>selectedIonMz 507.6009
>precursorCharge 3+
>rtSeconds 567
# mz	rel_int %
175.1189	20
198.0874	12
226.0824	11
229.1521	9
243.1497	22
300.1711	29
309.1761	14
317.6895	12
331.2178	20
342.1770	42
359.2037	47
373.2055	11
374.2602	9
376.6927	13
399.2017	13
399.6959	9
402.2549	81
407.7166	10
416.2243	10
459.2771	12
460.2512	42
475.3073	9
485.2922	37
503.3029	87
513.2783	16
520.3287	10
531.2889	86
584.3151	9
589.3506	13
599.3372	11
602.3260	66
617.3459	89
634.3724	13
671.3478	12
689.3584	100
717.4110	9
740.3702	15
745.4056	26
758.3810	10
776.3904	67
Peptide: (tmt)-TATNQSSAATPSR - 99%
Molecular formula: C58[13C]4H106N19[15N]O24 | Calculated monoisotopic mass: 1519.7793 Da | Mass error: +1.0 ppm | Matched intensity: 80% | Bond coverage: 11 of 12 | Protein: non-specific serine/threonine protein kinase (CTHT_0023350, G0S4S4) | Residues: 298-310 | Organism: Chaetomium thermophilum
Peak annotations:
| m/z | ion |
|---|---|
| 175.12 | y1 |
| 359.20 | y3 |
| 460.25 | y4 |
| 531.29 | y5 |
| 602.33 | y6 |
| 689.36 | y7 |
| 776.39 | y8 |
| 331.22 | b1 |
| 402.25 | b2 |
| 503.30 | b3 |
| 617.35 | b4 |
| 745.41 | b5 |
| 342.18 | y3-NH3 |
| 513.28 | y5-H2O |
| 584.32 | y6-H2O |
| 671.35 | y7-H2O |
| 758.38 | y8-H2O |
| 485.29 | b3-H2O |
| 599.34 | b4-H2O |
| 374.26 | a2 |
| 475.31 | a3 |
| 589.35 | a4 |
| 717.41 | a5 |

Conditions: The sample under study is from Thermochaetoides thermophila. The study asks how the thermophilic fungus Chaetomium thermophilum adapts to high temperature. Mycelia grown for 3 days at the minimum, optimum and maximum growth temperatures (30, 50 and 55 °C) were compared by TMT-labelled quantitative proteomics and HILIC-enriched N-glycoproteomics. Recorded for this sample: strain: CGMCC 3.17990; material: mycelium; medium: CCM medium; time: 3 days growth; temperature: 30, 50 and 55 °C mixed in one TMT set; fraction: 3. The proteins were cleaved with trypsin. Peptides were fragmented with HCD and the spectra were recorded on Q Exactive Plus.